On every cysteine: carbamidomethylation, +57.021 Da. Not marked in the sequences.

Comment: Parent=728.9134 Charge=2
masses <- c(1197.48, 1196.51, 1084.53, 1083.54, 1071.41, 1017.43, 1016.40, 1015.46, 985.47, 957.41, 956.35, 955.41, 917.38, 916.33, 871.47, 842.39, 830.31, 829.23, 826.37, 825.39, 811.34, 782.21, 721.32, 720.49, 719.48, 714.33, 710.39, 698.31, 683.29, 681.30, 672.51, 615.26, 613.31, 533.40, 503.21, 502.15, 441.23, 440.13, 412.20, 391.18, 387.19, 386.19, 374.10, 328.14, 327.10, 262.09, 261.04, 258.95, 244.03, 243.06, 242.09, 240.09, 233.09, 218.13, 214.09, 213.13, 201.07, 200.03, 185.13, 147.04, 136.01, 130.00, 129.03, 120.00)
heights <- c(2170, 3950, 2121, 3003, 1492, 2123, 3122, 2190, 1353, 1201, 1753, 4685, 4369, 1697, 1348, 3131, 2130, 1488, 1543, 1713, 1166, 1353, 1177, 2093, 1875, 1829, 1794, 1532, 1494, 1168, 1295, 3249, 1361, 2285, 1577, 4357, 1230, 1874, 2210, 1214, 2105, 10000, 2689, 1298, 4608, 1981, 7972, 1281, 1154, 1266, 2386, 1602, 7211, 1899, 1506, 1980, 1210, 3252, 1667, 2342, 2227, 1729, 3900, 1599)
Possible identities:
* PYLQIQTNIPAAK (confidence 99%)
Modifications: none; Calculated monoisotopic mass: 1455.8086 Da; Precursor error: +2.5 ppm; Share of listed intensity explained: 53%; Cleavages seen: 9 of 12; Organism: Exaiptasia diaphana; Neutral mass: 1455.812 Da
Assignments: 147.04 (y1), 218.13 (y2), 386.19 (y4), 613.31 (y6), 714.33 (y7), 842.39 (y8), 955.41 (y9), 1083.54 (y10), 1196.51 (y11), 261.04 (b2), 374.10 (b3), 502.15 (b4), 615.26 (b5), 1071.41 (b9), 129.03 (y1-H2O), 200.03 (y2-H2O), 825.39 (y8-NH3), 233.09 (a2), 136.01 (immonium Y), 387.19 (y4 13C), 503.21 (b4 13C), 956.35 (y9 13C), 1084.53 (y10 13C), 1197.48 (y11 13C)

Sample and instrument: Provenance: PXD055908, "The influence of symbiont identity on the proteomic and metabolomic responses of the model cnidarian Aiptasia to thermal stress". The analysed material came from Exaiptasia diaphana. Recorded for this sample: material: host tissue fraction (symbionts removed). The protease used was trypsin. For these measurements the instrument was Orbitrap Fusion Lumos and fragmentation was done by HCD. MS2 resolution: low (0.5 m/z tolerance).